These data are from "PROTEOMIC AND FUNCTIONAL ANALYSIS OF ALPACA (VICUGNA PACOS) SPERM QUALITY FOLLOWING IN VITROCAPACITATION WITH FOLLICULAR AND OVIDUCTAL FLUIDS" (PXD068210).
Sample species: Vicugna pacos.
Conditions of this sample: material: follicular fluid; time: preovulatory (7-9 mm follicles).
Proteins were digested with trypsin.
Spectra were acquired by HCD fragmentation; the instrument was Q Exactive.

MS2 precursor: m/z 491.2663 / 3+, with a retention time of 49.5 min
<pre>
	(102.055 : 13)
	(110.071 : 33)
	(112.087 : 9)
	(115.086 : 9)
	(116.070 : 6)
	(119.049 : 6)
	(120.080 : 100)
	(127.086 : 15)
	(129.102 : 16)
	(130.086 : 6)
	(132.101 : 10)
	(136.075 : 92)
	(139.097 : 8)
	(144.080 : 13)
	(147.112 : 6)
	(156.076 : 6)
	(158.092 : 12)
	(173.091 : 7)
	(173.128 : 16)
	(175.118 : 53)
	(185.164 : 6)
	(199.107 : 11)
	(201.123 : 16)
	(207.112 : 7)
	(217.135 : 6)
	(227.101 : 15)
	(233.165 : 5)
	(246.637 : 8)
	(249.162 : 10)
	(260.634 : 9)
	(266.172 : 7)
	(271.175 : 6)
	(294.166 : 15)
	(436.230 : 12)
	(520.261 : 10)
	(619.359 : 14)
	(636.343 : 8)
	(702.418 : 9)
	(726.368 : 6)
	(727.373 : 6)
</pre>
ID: RHPEYAVSLMLR
Estimated probability: 90%
Formula: C65H106N20O17S
Monoisotopic mass: 1470.7766 Da
Error: +0.4 ppm
Bond coverage: 4 of 11
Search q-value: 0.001
Fragment assignments:
136.075 immonium Y
175.118 y1
110.071 immonium H
201.123 int(SL)
173.128 int(SL-CO)
294.166 b2
227.101 int(PE)
619.359 y5
102.055 immonium E
158.092 y1-NH3
199.107 int(PE-CO)
520.261 b4
260.634 b4 2+
112.087 immonium R-NH3
266.172 a2
271.175 y2-NH3